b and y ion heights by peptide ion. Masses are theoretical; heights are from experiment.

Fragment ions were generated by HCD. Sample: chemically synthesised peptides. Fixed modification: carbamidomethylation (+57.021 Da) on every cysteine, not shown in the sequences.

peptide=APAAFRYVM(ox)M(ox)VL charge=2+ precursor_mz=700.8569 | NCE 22
pic 132.102 / 2 <y1>
pic 169.097 / 6 <b2>
pic 231.170 / 4 <y2>
pic 240.134 / 6 <b3>
pic 311.171 / 7 <b4>
pic 378.206 / 7 <y3>
pic 458.240 / 3 <b5>
pic 512.258 / 8 <b9(2+)>
pic 525.241 / 9 <y4>
pic 585.775 / 100 <b10(2+)>
pic 614.341 / 4 <b6>
pic 635.310 / 75 <b11(2+)>
pic 665.338 / 10 <y11(2+)>
pic 777.404 / 2 <b7>
pic 787.373 / 2 <y6>
pic 876.473 / 16 <b8>
pic 943.474 / 3 <y7>
pic 1023.508 / 10 <b9>
pic 1090.542 / 6 <y8>
pic 1161.579 / 3 <y9>
pic 1170.543 / 7 <b10>
pic 1232.617 / 5 <y10>

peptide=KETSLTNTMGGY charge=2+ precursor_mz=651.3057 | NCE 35
pic 182.081 / 100 <y1>
pic 239.103 / 37 <y2>
pic 258.145 / 5 <b2>
pic 296.124 / 20 <y3>
pic 359.193 / 7 <b3>
pic 427.165 / 7 <y4>
pic 438.227 / 7 <b8(2+)>
pic 446.225 / 2 <b4>
pic 528.212 / 1 <y5>
pic 559.309 / 10 <b5>
pic 660.356 / 7 <b6>
pic 774.399 / 11 <b7>
pic 875.447 / 11 <b8>
pic 1006.487 / 5 <b9>
pic 1063.509 / 3 <b10>
pic 1120.530 / 3 <b11>

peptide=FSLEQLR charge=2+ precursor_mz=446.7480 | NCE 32
pic 175.119 / 14 <y1>
pic 235.108 / 15 <b2>
pic 288.203 / 6 <y2>
pic 416.262 / 28 <y3>
pic 545.304 / 60 <y4>
pic 658.388 / 79 <y5>
pic 745.420 / 100 <y6>

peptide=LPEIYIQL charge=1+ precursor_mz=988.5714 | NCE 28
pic 211.144 / 6 <b2>
pic 260.160 / 12 <y2>
pic 340.187 / 67 <b3>
pic 373.245 / 5 <y3>
pic 453.271 / 39 <b4>
pic 536.308 / 6 <y4>
pic 616.334 / 100 <b5>
pic 649.392 / 4 <y5>
pic 729.418 / 51 <b6>
pic 857.477 / 27 <b7>
pic 875.487 / 7 <y7>

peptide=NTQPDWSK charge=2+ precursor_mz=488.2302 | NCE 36
pic 147.113 / 19 <y1>
pic 216.098 / 25 <b2>
pic 234.145 / 37 <y2>
pic 316.656 / 3 <y5(2+)>
pic 344.156 / 3 <b3>
pic 420.224 / 52 <y3>
pic 535.251 / 20 <y4>
pic 632.304 / 100 <y5>
pic 861.410 / 1 <y7>

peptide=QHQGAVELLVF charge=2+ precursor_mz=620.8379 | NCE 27
pic 166.086 / 22 <y1>
pic 265.155 / 45 <y2>
pic 266.125 / 2 <b2>
pic 375.680 / 18 <b7(2+)>
pic 378.239 / 1 <y3>
pic 394.183 / 2 <b3>
pic 432.222 / 100 <b8(2+)>
pic 488.764 / 55 <b9(2+)>
pic 522.242 / 4 <b5>
pic 538.298 / 8 <b10(2+)>
pic 620.365 / 12 <y5>
pic 621.310 / 16 <b6>
pic 750.353 / 33 <b7>
pic 863.437 / 93 <b8>
pic 976.521 / 100 <b9>
pic 1075.589 / 9 <b10>

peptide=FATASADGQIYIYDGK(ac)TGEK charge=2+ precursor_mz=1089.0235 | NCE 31
pic 147.113 / 4 <y1>
pic 219.113 / 27 <b2>
pic 320.160 / 18 <b3>
pic 333.177 / 14 <y3>
pic 434.225 / 45 <y4>
pic 478.230 / 5 <b5>
pic 604.330 / 7 <y5>
pic 661.352 / 68 <y6>
pic 776.378 / 41 <y7>
pic 849.374 / 9 <b9>
pic 939.442 / 95 <y8>
pic 962.458 / 5 <b10>
pic 1052.526 / 50 <y9>
pic 1215.589 / 100 <y10>
pic 1328.673 / 42 <y11>
pic 1513.753 / 29 <y13>
pic 1628.780 / 9 <y14>
pic 1786.849 / 7 <y16>

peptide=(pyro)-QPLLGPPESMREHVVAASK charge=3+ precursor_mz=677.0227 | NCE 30
pic 147.113 / 7 <y1>
pic 209.092 / 7 <b2>
pic 234.145 / 5 <y2>
pic 305.182 / 5 <y3>
pic 322.176 / 4 <b3>
pic 376.219 / 7 <y4>
pic 435.260 / 9 <b4>
pic 475.287 / 5 <y5>
pic 492.282 / 7 <b5>
pic 574.356 / 2 <y6>
pic 607.819 / 2 <y11(2+)>
pic 672.340 / 2 <y12(2+)>
pic 720.867 / 16 <y13(2+)>
pic 769.393 / 57 <y14(2+)>
pic 797.904 / 100 <y15(2+)>
pic 827.424 / 1 <b15(2+)>
pic 854.446 / 11 <y16(2+)>
pic 910.988 / 4 <y17(2+)>
pic 996.559 / 1 <y9>
pic 1440.726 / 2 <y13>

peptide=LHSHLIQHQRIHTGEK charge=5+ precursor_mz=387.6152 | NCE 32
pic 147.113 / 100 <y1>
pic 167.092 / 9 <y3(2+)>
pic 238.124 / 33 <b4(2+)>
pic 251.150 / 78 <b2>
pic 276.155 / 10 <y2>
pic 286.145 / 9 <y5(2+)>
pic 294.666 / 8 <b5(2+)>
pic 333.177 / 53 <y3>
pic 338.182 / 48 <b3>
pic 420.738 / 9 <y7(2+)>
pic 434.225 / 56 <y4>
pic 449.581 / 15 <y11(3+)>
pic 475.241 / 75 <b4>
pic 484.767 / 18 <y8(2+)>
pic 487.276 / 11 <y12(3+)>
pic 553.297 / 63 <y9(2+)>
pic 571.283 / 20 <y5>
pic 588.325 / 21 <b5>
pic 617.326 / 25 <y10(2+)>
pic 625.847 / 12 <b10(2+)>
pic 673.868 / 11 <y11(2+)>
pic 684.367 / 8 <y6>
pic 730.410 / 13 <y12(2+)>
pic 840.469 / 8 <y7>
pic 968.527 / 8 <y8>

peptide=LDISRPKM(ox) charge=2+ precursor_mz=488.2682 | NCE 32
pic 166.053 / 78 <y1>
pic 229.118 / 60 <b2>
pic 294.148 / 6 <y2>
pic 317.671 / 4 <y5(2+)>
pic 374.213 / 43 <y6(2+)>
pic 391.201 / 17 <y3>
pic 431.726 / 30 <y7(2+)>
pic 547.302 / 15 <y4>
pic 585.336 / 15 <b5>
pic 634.334 / 98 <y5>
pic 747.418 / 93 <y6>
pic 810.483 / 29 <b7>
pic 862.445 / 100 <y7>

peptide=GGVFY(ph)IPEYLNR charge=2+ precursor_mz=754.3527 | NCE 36
pic 175.119 / 8 <y1>
pic 214.119 / 15 <b3>
pic 289.162 / 4 <y2>
pic 361.187 / 5 <b4>
pic 396.206 / 2 <y6(2+)>
pic 402.246 / 4 <y3>
pic 565.309 / 16 <y4>
pic 604.217 / 6 <b5>
pic 694.352 / 4 <y5>
pic 791.405 / 100 <y6>
pic 904.489 / 23 <y7>
pic 1147.518 / 15 <y8>
pic 1294.587 / 6 <y9>

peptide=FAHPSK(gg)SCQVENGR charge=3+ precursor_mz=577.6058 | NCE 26
pic 219.113 / 2 <b2>
pic 232.140 / 3 <y2>
pic 346.183 / 10 <y3>
pic 351.680 / 2 <y6(2+)>
pic 356.172 / 44 <b3>
pic 391.701 / 2 <b6(2+)>
pic 431.695 / 5 <y7(2+)>
pic 435.217 / 4 <b7(2+)>
pic 475.226 / 44 <y4>
pic 515.232 / 13 <b8(2+)>
pic 540.257 / 8 <b5>
pic 574.294 / 46 <y5>
pic 579.261 / 20 <b9(2+)>
pic 596.280 / 2 <y9(2+)>
pic 628.796 / 18 <b10(2+)>
pic 639.796 / 5 <y10(2+)>
pic 688.323 / 100 <y11(2+)>
pic 693.317 / 5 <b11(2+)>
pic 702.353 / 21 <y6>
pic 756.852 / 8 <y12(2+)>
pic 782.394 / 6 <b6>
pic 792.371 / 6 <y13(2+)>
pic 862.384 / 5 <y7>
pic 869.426 / 3 <b7>
pic 949.416 / 5 <y8>
pic 1029.457 / 3 <b8>

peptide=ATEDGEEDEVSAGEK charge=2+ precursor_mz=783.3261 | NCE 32
pic 147.113 / 10 <y1>
pic 173.092 / 37 <b2>
pic 276.155 / 5 <y2>
pic 302.135 / 4 <b3>
pic 333.177 / 34 <y3>
pic 404.214 / 33 <y4>
pic 417.162 / 13 <b4>
pic 474.183 / 3 <b5>
pic 491.246 / 100 <y5>
pic 575.249 / 3 <y11(2+)>
pic 590.314 / 34 <y6>
pic 603.226 / 5 <b6>
pic 719.357 / 32 <y7>
pic 732.268 / 1 <b7>
pic 747.808 / 1 <y14(2+)>
pic 834.384 / 66 <y8>
pic 847.295 / 3 <b8>
pic 963.427 / 96 <y9>
pic 976.338 / 3 <b9>
pic 1075.406 / 2 <b10>
pic 1092.469 / 28 <y10>
pic 1149.491 / 76 <y11>
pic 1264.518 / 73 <y12>
pic 1393.560 / 27 <y13>

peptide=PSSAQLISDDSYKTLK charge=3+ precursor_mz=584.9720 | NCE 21
pic 584.304 / 3 <b6>
pic 585.306 / 100 <y10(2+)>
pic 784.912 / 2 <y14(2+)>
pic 828.428 / 2 <y15(2+)>
pic 1056.521 / 2 <y9>